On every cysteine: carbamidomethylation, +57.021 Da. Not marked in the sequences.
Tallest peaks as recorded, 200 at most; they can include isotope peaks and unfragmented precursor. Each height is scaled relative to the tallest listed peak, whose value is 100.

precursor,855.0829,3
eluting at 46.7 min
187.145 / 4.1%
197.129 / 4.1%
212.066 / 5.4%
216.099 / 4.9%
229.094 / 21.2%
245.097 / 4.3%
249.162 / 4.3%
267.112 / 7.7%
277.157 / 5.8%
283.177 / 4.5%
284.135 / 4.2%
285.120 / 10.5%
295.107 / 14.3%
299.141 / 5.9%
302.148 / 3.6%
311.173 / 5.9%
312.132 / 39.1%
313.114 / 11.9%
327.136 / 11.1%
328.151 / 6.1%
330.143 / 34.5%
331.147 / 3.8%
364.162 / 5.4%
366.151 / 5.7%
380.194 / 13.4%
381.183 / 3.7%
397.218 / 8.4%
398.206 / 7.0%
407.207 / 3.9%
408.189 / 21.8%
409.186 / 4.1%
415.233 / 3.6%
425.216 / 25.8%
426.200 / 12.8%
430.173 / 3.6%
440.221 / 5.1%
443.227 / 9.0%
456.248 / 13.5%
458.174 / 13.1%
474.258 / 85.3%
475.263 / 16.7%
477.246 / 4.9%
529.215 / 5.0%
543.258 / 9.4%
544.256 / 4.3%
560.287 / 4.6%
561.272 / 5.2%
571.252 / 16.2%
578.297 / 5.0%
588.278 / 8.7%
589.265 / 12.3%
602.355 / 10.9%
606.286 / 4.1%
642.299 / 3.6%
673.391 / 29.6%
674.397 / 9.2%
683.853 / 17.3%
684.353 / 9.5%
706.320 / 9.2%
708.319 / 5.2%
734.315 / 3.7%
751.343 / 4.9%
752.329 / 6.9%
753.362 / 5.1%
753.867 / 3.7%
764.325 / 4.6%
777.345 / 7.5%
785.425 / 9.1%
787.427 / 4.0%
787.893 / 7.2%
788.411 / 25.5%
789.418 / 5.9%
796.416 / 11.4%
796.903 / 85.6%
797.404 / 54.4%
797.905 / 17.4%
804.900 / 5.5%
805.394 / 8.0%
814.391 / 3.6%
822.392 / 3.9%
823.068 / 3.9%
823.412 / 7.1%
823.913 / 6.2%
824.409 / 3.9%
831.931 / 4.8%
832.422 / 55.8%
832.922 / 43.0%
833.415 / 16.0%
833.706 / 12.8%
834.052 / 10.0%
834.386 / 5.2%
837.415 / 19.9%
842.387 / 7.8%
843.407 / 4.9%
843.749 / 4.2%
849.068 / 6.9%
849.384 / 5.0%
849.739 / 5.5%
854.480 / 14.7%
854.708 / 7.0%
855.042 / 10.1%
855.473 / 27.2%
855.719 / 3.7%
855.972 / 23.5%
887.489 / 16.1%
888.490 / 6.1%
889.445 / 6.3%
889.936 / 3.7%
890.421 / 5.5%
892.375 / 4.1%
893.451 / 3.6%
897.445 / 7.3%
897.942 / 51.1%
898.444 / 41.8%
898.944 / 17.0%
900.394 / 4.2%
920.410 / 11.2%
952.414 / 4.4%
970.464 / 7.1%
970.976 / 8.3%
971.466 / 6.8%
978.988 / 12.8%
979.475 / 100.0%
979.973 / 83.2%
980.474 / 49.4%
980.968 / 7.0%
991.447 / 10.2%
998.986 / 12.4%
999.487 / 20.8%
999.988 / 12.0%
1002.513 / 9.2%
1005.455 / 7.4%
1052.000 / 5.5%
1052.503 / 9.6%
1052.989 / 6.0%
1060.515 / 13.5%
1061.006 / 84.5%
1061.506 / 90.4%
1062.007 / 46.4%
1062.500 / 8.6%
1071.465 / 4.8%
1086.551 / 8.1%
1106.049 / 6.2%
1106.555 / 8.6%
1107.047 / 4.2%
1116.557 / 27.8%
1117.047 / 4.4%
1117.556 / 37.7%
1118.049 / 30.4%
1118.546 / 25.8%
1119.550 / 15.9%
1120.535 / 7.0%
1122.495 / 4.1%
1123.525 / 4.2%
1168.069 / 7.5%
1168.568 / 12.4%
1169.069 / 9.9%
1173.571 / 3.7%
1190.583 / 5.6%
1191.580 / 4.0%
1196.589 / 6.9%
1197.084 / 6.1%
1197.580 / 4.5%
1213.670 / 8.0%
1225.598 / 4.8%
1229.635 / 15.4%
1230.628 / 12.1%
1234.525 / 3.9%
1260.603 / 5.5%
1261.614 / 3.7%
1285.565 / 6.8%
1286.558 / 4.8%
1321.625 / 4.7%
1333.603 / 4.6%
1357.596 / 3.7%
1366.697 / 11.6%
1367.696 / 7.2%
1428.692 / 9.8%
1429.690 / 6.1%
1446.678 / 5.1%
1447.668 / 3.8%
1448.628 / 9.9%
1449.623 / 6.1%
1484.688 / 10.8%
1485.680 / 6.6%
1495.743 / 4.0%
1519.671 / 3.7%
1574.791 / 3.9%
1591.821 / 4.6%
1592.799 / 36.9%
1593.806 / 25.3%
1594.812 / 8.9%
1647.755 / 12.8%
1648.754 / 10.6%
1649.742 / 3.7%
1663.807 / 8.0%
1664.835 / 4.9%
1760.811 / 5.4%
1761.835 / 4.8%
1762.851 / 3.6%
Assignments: 474.258 [y4], 602.355 [y5 +K], 673.391 [y6 +A], 788.411 [y7 +N(deam)], 887.489 [y8 +V], 1002.513 [y9 +D], 1116.557 [y10 +N], 1229.635 [y11 +L], 1366.697 [y12 +H], 683.853 [y12++], 1495.743 [y13 +E], 1592.799 [y14 +P], 796.903 [y14++], 832.422 [y15++ +A], 897.942 [y16++ +M], 979.475 [y17++ +Y], 1061.006 [y18++ +Y], 1117.556 [y19++ +L], 1168.069 [y20++ +T], 1196.589 [y21++ +G], 229.094 [b3 +NGG], 330.143 [b4 +T], 443.227 [b5 +L], 606.286 [b6 +Y], 900.394 [b8 +YM], 456.248 [y4-H2O], 1574.791 [y14-H2O], 787.893 [y14-H2O++], 823.412 [y15-H2O++], 970.464 [y17-H2O++], 1052.000 [y18-H2O++], 1052.503 [y18-NH3++], 212.066 [b3-NH3], 312.132 [b4-H2O], 313.114 [b4-NH3], 425.216 [b5-H2O], 426.200 [b5-NH3], 588.278 [b6-H2O], 589.265 [b6-NH3], 751.343 [b7-H2O], 752.329 [b7-NH3], 302.148 [a4], 415.233 [a5], 578.297 [a6], 849.068 [p-H2O+++], 216.099 [internal GGT], 249.162 [internal LY-CO], 267.112 [internal EH], 277.157 [internal LY], 299.141 [internal YY-CO], 327.136 [internal YY], 328.151 [internal PTE], 364.162 [internal PEH], 366.151 [internal YMA], 380.194 [internal EHL], 440.221 [internal LYY], 458.174 [internal YYM], 477.246 [internal PEHL], 529.215 [internal YYMA], 706.320 [internal PEHLND], 331.147 [b4 M+1], 475.263 [y4 M+1], 674.397 [y6 M+1], 684.353 [y12++ M+1], 789.418 [y7 M+1], 797.404 [y14++ M+1], 797.905 [y14++ M+2], 823.913 [y15-H2O++ M+1], 824.409 [y15-H2O++ M+2], 832.922 [y15++ M+1], 888.490 [y8 M+1], 898.444 [y16++ M+1], 898.944 [y16++ M+2], 979.973 [y17++ M+1], 980.474 [y17++ M+2], 980.968 [y17++ M+3], 1061.506 [y18++ M+1], 1062.007 [y18++ M+2], 1062.500 [y18++ M+3], 1118.049 [y19++ M+1], 1118.546 [y19++ M+2], 1168.568 [y20++ M+1], 1169.069 [y20++ M+2], 1197.084 [y21++ M+1], 1197.580 [y21++ M+2], 1367.696 [y12 M+1], 1593.806 [y14 M+1], 1594.812 [y14 M+2]
Putative peptide: NGGTLYYMAPEHLNDVN(deam)AKPTEK
Match confidence: very strong
Other possibilities: none in contention
Modified residues: deamidation on N17
Elemental formula: C112H171N29O38S
Theoretical neutral mass: 2562.2061 Da
Intensity explained: 68%
Bonds covered: 18 of 22
Source protein: Receptor-interacting serine/threonine-protein kinase 1 (RIPK1, Q13546)
Taxon: Homo sapiens
Observed mass: 2562.227 Da

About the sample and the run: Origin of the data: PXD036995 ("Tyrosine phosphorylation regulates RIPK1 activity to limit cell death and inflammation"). The sample material stems from Homo sapiens. Anti-Flag immunoprecipitation of overexpressed Flag-RIPK1 from HEK293T cells, SDS-PAGE, gel band excision, reduction/alkylation, in-gel trypsin digestion; nanoLC (EASY-nLC 1000, C18, 60 min) on Orbitrap Fusion, data-dependent acquisition. The sample: strain: HEK293T; material: cells; genotype: overexpression of Flag-tagged human RIPK1; treatment: anti-Flag pull-down of Flag-RIPK1; extract: anti-Flag immunoprecipitate, in-gel tryptic digest. The digesting enzyme was trypsin. Run on Orbitrap Fusion, fragmented with HCD.